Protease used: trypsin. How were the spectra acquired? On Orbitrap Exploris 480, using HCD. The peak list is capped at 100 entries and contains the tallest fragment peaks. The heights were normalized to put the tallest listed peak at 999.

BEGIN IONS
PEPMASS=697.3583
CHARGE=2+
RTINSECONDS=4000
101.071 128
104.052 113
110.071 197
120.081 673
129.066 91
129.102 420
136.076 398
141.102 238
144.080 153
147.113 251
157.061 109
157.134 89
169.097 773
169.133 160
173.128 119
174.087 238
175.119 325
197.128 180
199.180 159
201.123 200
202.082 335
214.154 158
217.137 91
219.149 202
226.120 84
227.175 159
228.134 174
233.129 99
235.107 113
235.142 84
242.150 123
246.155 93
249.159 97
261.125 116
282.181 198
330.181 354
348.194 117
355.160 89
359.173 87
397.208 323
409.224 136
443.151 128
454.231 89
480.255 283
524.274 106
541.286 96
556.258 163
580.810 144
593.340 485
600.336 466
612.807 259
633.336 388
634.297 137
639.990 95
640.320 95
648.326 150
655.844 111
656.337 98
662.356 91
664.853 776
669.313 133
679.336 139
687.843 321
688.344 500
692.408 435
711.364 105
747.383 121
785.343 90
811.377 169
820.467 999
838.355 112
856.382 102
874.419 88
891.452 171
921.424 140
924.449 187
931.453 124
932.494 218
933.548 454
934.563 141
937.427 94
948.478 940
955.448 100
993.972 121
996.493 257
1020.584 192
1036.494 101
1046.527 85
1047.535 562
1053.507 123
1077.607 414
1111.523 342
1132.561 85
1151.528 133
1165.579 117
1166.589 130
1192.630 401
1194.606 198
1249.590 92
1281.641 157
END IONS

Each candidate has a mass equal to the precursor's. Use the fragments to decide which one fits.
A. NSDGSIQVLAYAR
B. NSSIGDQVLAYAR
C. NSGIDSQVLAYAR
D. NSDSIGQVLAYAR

Pick A, NSDGSIQVLAYAR. The matched b and y ions number 12 for A, 9 for B, 9 for C and 10 for D.

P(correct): 0.99
Assigned peaks:
m/z 175.12: y1
m/z 246.16: y2
m/z 409.22: y3
m/z 480.26: y4
m/z 593.34: y5
m/z 692.41: y6
m/z 820.47: y7
m/z 933.55: y8
m/z 1020.58: y9
m/z 1077.61: y10
m/z 1192.63: y11
m/z 202.08: b2
m/z 443.15: b5-H2O
m/z 174.09: a2
m/z 688.34: precursor-H2O(2+)
m/z 348.19: internal LAY
m/z 101.07: Imm-Q
m/z 136.08: Imm-Y